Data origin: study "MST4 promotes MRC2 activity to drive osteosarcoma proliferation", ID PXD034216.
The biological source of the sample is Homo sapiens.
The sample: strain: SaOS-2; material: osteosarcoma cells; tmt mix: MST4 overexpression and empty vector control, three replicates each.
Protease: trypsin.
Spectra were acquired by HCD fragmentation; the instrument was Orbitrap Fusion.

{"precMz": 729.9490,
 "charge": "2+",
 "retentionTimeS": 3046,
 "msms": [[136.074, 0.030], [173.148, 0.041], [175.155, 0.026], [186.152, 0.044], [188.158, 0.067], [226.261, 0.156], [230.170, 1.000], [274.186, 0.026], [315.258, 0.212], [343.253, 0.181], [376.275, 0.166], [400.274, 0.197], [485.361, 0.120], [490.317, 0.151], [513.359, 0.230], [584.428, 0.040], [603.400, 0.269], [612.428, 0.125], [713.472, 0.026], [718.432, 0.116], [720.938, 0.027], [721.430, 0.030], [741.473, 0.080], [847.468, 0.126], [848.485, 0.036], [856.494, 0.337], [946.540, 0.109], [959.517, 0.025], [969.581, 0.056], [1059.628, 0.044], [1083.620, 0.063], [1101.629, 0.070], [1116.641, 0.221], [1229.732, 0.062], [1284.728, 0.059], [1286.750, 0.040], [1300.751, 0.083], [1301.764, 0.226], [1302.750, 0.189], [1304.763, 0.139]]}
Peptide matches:
- [TMT6plex]-IGLVEDLNK[TMT6plex] (99%)
Elemental formula: C60[13C]8H117N13[15N]2O19
Calculated monoisotopic mass: 1457.8859 Da
Precursor error: -1.7 ppm
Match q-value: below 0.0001
Protein: Nipped-B-like protein (NIPBL, Q6KC79)
Neutral mass: 1457.883 Da
Peak identities: 376.275 y(1) +K[TMT6plex], 490.317 y(2) +N, 603.400 y(3) +L, 718.432 y(4) +D, 847.468 y(5) +E, 946.540 y(6) +V, 1059.628 y(7) +L, 1116.641 y(8) +G, 343.253 b(1) +[TMT6plex]-I, 400.274 b(2) +G, 513.359 b(3) +L, 612.428 b(4) +V, 741.473 b(5) +E, 856.494 b(6) +D, 969.581 b(7) +L, 1083.620 b(8) +N, 315.258 a(1), 485.361 a(3), 584.428 a(4), 713.472 a(5), 720.938 precursor-18^2+, 721.430 precursor-17^2+, 230.170 cleaved tag